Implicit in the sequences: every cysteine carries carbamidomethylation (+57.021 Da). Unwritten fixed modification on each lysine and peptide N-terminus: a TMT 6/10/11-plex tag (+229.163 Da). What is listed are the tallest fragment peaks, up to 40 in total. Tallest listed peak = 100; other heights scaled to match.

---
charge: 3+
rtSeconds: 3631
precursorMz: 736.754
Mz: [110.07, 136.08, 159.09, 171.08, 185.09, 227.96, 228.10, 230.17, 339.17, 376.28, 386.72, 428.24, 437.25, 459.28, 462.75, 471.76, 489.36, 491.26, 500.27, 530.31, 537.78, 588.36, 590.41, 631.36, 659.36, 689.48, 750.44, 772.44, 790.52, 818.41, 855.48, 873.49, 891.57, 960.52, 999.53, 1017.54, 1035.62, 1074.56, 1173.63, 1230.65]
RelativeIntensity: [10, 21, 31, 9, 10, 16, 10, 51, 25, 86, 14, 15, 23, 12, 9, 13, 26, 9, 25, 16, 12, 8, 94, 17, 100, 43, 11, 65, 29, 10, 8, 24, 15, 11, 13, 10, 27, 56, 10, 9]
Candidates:
1. GATAEITSGGVGSTTVTIK	99%
Intensity explained: 72%
Bonds covered: 16 of 18
Observed mass: 2207.240 Da
Residues the ladder does not order: G1-T3
Identified fragments: 230.17 (tag ion) | 376.28 (y1) | 459.28 (b3) | 489.36 (y2) | 530.31 (b4) | 590.41 (y3) | 631.36 (a5) | 659.36 (b5) | 689.48 (y4) | 772.44 (b6) | 790.52 (y5) | 855.48 (b7-H2O) | 873.49 (b7) | 891.57 (y6) | 960.52 (b8) | 999.53 (b9-H2O) | 1017.54 (b9) | 1035.62 (y8) | 1074.56 (b10) | 1173.63 (b11) | 1230.65 (b12)

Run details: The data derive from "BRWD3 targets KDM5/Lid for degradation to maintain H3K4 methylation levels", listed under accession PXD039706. This one is from Drosophila melanogaster. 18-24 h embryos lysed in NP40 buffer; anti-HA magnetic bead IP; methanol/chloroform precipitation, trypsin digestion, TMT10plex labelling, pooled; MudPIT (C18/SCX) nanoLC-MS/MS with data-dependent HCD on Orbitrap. Experimental condition: material: embryos; time: 18-24 h after egg laying; extract: anti-HA immunoprecipitation; mixed conditions: BRWD3-HA IP and Oregon-R control IP, 3 replicates each. Peptides were generated by digestion with trypsin. MS instrument: Orbitrap Fusion | fragmentation: HCD.